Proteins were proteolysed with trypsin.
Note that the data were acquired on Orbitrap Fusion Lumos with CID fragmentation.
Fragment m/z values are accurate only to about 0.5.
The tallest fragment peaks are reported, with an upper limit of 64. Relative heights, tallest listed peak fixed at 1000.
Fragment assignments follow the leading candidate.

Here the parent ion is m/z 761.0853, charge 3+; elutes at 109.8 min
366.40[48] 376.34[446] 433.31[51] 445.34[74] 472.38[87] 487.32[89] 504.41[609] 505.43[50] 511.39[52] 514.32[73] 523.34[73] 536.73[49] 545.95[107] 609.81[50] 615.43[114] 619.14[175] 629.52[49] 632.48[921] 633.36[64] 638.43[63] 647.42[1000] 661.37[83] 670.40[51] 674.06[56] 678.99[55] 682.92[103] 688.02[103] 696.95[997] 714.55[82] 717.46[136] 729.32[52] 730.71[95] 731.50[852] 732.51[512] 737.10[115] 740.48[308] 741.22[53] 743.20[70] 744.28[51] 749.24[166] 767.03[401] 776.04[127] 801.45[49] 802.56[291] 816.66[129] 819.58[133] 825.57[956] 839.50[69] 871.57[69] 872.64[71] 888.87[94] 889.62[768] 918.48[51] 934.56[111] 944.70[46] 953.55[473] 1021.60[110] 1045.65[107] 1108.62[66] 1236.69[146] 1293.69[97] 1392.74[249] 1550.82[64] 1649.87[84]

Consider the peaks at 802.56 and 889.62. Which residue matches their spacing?
The distance between the peaks is 87.06, which fits the residue mass of serine (S), 87.03.

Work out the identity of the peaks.
376.34,y1
504.41,y2
632.48,y3
731.50,y4
366.40,y4++
802.56,y5
889.62,y6
445.34,y6++
1045.65,y8
523.34,y8++
472.38,b2
819.58,b5
934.56,b6
1021.60,b7
1108.62,b8
1236.69,b9
619.14,b9++
1293.69,b10
647.42,b10++
1392.74,b11
696.95,b11++
740.48,b12++
1550.82,b13
1649.87,b14
825.57,b14++
953.55,b16++
487.32,y2-NH3
615.43,y3-NH3
871.57,y6-H2O
872.64,y6-NH3
514.32,y8-H2O++
801.45,b5-H2O
545.95,b8-H2O++
609.81,b9-H2O++
638.43,b10-H2O++
688.02,b11-H2O++
816.66,b14-H2O++
944.70,b16-H2O++
714.55,b4-H2O or y4-NH3
505.43,y2 isotope
633.36,y3 isotope

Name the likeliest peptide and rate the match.
[TMT6plex]-EIFISDSSQGVSAVQQK[TMT6plex]
Estimated confidence: 0.99

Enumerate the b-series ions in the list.
b2, b5, b6, b7, b8, b9, b10, b11, b12, b13, b14 and b16.

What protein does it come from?
Centrosomal protein of 120 kDa (CEP120, Q8N960), residues 612 to 628.

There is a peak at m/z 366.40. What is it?
m/z 366.40 is y4++: the last 4 residues (VQQK), charge 2+.